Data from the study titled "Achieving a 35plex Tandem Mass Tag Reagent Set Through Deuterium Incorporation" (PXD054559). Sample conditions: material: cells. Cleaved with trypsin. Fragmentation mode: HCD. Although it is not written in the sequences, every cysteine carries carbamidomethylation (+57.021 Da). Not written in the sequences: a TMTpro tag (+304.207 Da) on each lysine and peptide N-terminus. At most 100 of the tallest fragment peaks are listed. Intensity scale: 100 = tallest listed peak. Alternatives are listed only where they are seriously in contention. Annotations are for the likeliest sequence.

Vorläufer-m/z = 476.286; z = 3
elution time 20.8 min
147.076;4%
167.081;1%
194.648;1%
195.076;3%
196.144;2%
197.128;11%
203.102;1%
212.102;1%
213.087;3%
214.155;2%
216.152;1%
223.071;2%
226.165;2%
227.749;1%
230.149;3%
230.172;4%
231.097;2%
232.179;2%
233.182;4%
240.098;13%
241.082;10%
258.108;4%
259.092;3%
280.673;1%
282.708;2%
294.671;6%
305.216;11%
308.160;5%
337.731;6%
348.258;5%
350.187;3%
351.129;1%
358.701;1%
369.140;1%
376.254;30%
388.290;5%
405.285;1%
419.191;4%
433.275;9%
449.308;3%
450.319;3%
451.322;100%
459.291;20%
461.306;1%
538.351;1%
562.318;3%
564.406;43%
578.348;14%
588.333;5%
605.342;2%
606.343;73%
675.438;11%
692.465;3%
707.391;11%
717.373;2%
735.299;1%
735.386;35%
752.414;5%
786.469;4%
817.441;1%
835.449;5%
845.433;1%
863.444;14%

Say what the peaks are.
- y1, 451.322
- y1++, 226.165
- y2, 564.406
- y2++, 282.708
- y3, 692.465
- b1, 376.254
- b3, 606.343
- b4, 735.386
- b5, 863.444
- y3-NH3, 675.438
- b2-H2O, 459.291
- b3-H2O, 588.333
- b4-H2O, 717.373
- b5-H2O, 845.433
- a1, 348.258
- a2, 449.308
- a3, 578.348
- a4, 707.391
- a5, 835.449
- internal TE-CO, 203.102
- internal TE-H2O, 213.087
- internal TE, 231.097
- internal EQ-H2O, 240.098
- internal EE-H2O, 241.082
- internal EQ, 258.108
- internal EE, 259.092
- intact tag, 305.216

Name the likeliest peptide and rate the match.
ATEEQLK, probability 0.95

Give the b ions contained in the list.
b1, b3, b4 and b5.